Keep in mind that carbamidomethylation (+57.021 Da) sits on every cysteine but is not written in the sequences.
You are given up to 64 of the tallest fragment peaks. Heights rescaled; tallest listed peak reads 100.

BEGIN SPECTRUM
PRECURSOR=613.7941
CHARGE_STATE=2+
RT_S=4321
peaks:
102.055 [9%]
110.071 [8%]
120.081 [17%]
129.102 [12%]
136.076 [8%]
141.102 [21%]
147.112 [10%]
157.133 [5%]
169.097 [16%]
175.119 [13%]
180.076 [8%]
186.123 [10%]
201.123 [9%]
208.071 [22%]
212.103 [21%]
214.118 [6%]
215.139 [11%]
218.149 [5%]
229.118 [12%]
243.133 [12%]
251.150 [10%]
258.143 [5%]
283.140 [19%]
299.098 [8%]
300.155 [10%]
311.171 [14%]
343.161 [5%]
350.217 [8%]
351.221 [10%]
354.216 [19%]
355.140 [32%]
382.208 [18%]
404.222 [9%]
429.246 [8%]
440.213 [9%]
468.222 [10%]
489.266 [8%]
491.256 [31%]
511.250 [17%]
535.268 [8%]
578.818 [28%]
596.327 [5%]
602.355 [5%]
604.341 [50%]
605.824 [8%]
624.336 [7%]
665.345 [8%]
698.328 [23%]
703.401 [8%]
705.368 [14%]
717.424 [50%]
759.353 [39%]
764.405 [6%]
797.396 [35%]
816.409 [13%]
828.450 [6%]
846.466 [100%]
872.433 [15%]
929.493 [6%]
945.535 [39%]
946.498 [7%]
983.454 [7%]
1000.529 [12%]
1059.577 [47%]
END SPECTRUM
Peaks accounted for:
mz,ion
175.119,y1
535.268,y4
698.328,y5
797.396,y6
299.098,b4-H2O
511.250,b6-H2O
136.076,imm. Y
Proposed peptide: GDSGIVYCLSR
Est. probability: 0.90
Modifications: only the fixed ones; Elemental formula: C51H83N15O18S; Theoretical neutral mass: 1225.5761 Da; Intensity explained: 11%; Bonds covered: 4 of 10; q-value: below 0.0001; Measured neutral mass: 1225.574 Da; Order not shown by the fragments: G1-I5, C8-S10
Further peaks fit a co-eluting peptide: IHPM[+15.9949]AVVEDGATIGEGVK, 3+, precursor 613.65. Ions: y1 147.112, b2 251.150, y5 489.266, y6 602.355, b6 665.345, y7 703.401

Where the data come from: Enzymatic digestion was performed using trypsin. Spectra were acquired by HCD fragmentation; the instrument was Orbitrap Exploris 480.